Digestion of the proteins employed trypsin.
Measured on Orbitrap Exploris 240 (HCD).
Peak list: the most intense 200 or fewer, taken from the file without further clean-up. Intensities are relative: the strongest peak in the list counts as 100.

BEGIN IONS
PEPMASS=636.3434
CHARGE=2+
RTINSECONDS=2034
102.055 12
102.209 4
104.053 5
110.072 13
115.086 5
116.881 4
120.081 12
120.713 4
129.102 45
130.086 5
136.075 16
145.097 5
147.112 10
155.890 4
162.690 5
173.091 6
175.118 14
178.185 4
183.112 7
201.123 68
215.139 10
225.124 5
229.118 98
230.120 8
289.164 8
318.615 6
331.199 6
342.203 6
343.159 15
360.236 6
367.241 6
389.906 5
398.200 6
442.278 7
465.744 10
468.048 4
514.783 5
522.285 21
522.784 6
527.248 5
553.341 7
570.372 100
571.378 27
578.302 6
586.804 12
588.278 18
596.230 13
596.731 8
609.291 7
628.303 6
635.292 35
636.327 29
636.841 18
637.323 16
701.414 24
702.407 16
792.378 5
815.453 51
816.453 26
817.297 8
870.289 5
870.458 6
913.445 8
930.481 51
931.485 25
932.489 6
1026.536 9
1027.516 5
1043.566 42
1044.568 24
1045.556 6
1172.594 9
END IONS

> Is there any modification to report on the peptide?
No, none to report.

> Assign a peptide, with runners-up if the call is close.
* VELDNMPLRGK (0.99)

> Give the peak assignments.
[(570.372, "y(5)"), (229.118, "b(2)"), (201.123, "a(2)"), (815.453, "y(7)"), (930.481, "y(8)"), (129.102, "y(1)-H2O"), (1043.566, "y(9)"), (571.378, "y(5) M+1"), (816.453, "y(7) M+1"), (931.485, "y(8) M+1"), (701.414, "y(6)"), (1044.568, "y(9) M+1"), (522.285, "y(9)²⁺"), (343.159, "int(LDN)"), (586.804, "y(10)²⁺"), (102.055, "immonium E"), (147.112, "y(1)"), (465.744, "y(8)²⁺"), (1026.536, "y(9)-NH3"), (1172.594, "y(10)"), (913.445, "y(8)-NH3"), (230.120, "b(2) M+1"), (553.341, "y(5)-NH3"), (360.236, "y(3)"), (342.203, "b(3)"), (932.489, "y(8) M+2"), (522.784, "y(9)²⁺ M+1"), (130.086, "y(1)-NH3"), (104.053, "immonium M")]

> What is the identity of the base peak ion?
Peak at m/z 570.372, assigned y(5): the last 5 residues (PLRGK), charge 1+.

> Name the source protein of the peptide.
Non-POU domain-containing octamer-binding protein (NONO, Q15233), residues 127 to 137.